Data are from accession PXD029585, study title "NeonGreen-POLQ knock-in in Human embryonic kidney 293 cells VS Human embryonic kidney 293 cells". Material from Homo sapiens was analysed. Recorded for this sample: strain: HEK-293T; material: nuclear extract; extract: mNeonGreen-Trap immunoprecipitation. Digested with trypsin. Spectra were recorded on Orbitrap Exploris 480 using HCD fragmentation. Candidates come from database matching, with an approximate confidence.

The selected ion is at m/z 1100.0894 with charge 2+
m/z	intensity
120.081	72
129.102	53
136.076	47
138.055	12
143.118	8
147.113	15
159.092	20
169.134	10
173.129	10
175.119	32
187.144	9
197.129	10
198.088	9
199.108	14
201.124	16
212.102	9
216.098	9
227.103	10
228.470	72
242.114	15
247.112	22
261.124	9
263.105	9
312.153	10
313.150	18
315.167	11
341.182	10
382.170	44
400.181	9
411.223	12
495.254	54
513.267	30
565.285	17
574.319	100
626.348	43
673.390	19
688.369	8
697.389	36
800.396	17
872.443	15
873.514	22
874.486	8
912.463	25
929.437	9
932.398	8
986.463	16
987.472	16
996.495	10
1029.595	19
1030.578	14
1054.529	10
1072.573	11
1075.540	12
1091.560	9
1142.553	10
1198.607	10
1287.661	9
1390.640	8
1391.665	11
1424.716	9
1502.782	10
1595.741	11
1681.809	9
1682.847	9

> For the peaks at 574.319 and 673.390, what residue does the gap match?
A residue mass of 99.068, that of valine (V), matches the observed gap of 99.071.

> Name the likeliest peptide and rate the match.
{"[+42.0106]-AQASLLACEGLAGVSLVPTAASK": 0.99}

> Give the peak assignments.
129.102: y1-H2O
147.113: y1
242.114: b2
313.150: b3
315.167: int. AGVS
341.182: int. PTAA
382.170: b4-H2O
400.181: b4
495.254: b5-H2O
513.267: b5
574.319: y6
626.348: b6
673.390: y7
697.389: b7
800.396: b8
873.514: y9
929.437: b9
986.463: b10
987.472: b10 iso1
1029.595: y11
1502.782: y16

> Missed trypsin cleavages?
Count: 0.

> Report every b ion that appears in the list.
b2, b3, b4, b5, b6, b7, b8, b9 and b10.

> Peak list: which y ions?
y1, y6, y7, y9, y11 and y16.

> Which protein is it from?
Zinc finger protein 740 (ZNF740, Q8NDX6), residues 2 to 24.